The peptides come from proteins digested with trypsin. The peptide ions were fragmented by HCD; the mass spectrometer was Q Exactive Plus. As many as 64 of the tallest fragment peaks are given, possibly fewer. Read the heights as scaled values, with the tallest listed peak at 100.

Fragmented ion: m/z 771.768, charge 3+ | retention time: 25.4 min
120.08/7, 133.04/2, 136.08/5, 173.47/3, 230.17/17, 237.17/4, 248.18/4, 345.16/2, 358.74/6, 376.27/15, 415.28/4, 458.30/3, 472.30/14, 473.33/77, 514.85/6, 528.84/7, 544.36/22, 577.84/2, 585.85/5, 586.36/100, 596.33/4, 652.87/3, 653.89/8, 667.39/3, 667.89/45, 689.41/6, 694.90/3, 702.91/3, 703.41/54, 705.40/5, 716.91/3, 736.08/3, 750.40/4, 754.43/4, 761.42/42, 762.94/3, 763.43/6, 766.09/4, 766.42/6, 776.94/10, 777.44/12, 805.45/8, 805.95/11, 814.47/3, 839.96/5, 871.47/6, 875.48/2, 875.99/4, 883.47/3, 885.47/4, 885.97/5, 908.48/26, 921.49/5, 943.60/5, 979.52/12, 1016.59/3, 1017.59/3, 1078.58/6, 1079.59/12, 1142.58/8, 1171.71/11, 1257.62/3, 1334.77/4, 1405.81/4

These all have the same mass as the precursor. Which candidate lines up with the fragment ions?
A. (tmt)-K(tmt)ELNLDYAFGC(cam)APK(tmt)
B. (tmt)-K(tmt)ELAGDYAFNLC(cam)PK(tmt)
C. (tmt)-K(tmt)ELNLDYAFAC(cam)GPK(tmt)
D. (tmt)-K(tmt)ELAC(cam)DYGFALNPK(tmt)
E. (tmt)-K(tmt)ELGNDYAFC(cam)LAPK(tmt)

Select A ((tmt)-K(tmt)ELNLDYAFGC(cam)APK(tmt)). Tally of matched b and y ions: 23 for A, 6 for B, 20 for C, 5 for D and 7 for E.

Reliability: near certain, 99%
Fragment assignments: y1 = 376.27, y2 = 473.33, y2++ = 237.17, y3 = 544.36, y5 = 761.42, y6 = 908.48, y7 = 979.52, y8 = 1142.58, y9 = 1257.62, b2++ = 358.74, b3++ = 415.28, b4 = 943.60, b4++ = 472.30, b5++ = 528.84, b6 = 1171.71, b6++ = 586.36, b7 = 1334.77, b7++ = 667.89, b8 = 1405.81, b8++ = 703.41, b9++ = 776.94, b10++ = 805.45, b11++ = 885.47, b6-NH3++ = 577.84, b8-NH3++ = 694.90, prec-NH3+++ = 766.09, imm. F = 120.08, imm. C(cam) = 133.04, imm. Y = 136.08, whole tag = 230.17, prec-NH3+++ M+1 = 766.42, b9++ M+1 = 777.44, b10++ M+1 = 805.95, b11++ M+1 = 885.97